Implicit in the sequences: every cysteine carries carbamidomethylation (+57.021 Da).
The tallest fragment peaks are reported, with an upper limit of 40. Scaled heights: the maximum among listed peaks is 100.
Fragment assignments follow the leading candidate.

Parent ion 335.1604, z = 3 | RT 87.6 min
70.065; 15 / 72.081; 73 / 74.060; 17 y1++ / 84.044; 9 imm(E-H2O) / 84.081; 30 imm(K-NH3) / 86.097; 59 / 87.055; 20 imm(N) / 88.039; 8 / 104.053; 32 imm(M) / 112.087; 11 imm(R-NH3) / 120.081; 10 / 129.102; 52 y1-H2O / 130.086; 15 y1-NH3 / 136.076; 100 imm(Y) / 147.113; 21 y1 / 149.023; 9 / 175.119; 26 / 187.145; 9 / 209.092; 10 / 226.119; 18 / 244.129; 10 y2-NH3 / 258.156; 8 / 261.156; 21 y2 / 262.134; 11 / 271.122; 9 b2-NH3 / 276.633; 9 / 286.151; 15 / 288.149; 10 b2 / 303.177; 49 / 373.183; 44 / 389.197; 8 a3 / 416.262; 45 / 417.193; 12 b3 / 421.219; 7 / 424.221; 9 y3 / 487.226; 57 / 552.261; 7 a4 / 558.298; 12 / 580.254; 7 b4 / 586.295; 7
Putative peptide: MREYYNK, high, 99%
Bonds covered: 5 of 6
Measured neutral mass: 1002.459 Da

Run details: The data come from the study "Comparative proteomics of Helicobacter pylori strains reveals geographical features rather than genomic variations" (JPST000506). Protease for the digest: trypsin.